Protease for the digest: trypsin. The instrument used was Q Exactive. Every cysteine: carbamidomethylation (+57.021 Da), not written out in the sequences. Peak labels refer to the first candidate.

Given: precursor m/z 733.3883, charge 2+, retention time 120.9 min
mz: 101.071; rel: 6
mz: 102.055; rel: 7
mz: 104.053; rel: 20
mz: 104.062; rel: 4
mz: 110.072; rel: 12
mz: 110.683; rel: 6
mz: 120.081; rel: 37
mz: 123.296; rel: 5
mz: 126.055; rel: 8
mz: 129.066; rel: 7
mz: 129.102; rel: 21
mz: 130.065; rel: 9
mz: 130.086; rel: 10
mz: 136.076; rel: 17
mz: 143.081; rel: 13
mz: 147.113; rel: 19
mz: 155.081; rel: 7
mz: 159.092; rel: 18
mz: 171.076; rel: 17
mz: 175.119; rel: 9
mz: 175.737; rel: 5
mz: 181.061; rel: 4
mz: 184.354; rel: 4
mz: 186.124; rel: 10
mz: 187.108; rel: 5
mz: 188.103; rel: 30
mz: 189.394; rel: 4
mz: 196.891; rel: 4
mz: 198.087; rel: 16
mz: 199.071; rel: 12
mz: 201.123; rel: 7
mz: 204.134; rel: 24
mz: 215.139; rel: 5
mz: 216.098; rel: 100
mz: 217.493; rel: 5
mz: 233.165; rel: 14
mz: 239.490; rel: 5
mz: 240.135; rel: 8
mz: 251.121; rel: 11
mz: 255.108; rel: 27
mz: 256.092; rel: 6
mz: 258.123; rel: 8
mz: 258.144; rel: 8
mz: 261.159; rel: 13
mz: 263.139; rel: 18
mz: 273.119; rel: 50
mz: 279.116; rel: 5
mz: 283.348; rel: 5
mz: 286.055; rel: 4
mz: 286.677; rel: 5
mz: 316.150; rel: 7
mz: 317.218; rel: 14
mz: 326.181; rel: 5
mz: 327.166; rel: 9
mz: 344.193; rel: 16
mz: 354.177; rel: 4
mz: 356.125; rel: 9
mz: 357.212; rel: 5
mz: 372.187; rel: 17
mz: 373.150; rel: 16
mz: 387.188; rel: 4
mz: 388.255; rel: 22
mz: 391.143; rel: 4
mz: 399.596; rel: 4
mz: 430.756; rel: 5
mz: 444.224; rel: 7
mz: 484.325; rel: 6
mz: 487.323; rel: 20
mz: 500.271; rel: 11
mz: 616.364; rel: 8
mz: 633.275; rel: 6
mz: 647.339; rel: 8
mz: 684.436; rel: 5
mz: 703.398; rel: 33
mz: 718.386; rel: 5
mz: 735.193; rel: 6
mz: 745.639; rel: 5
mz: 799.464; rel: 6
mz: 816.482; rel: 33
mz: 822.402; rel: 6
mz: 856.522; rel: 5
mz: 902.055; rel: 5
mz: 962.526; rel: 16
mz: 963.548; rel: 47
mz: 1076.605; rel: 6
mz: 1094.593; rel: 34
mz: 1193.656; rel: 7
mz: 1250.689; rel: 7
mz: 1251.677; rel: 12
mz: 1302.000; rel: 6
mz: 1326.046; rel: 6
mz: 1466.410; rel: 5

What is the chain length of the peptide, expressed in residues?
14 amino acid residues.

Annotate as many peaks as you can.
{"102.055": "Imm-E", "104.053": "Imm-M", "120.081": "Imm-F", "129.102": "y1-H2O", "130.086": "y1-NH3", "147.113": "y1", "186.124": "y2-H2O", "187.108": "y2-NH3", "188.103": "a2", "198.087": "b2-H2O", "199.071": "b2-NH3", "201.123": "LS internal", "204.134": "y2", "216.098": "b2", "233.165": "FL-CO internal", "240.135": "TGV-H2O internal", "251.121": "MF-CO internal", "255.108": "b3-H2O", "256.092": "b3-NH3", "258.144": "TGV internal", "261.159": "FL internal", "273.119": "b3", "279.116": "MF internal", "316.150": "SEV internal", "317.218": "y3", "344.193": "a4", "354.177": "b4-H2O", "372.187": "b4", "387.188": "SEVA internal", "388.255": "y4", "487.323": "y5", "616.364": "y6", "633.275": "b6-NH3", "703.398": "y7", "816.482": "y8", "963.548": "y9", "1094.593": "y10", "1193.656": "y11", "1250.689": "y12"}

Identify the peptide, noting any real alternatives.
NTGVMFLSEVALGK
Probability: 0.99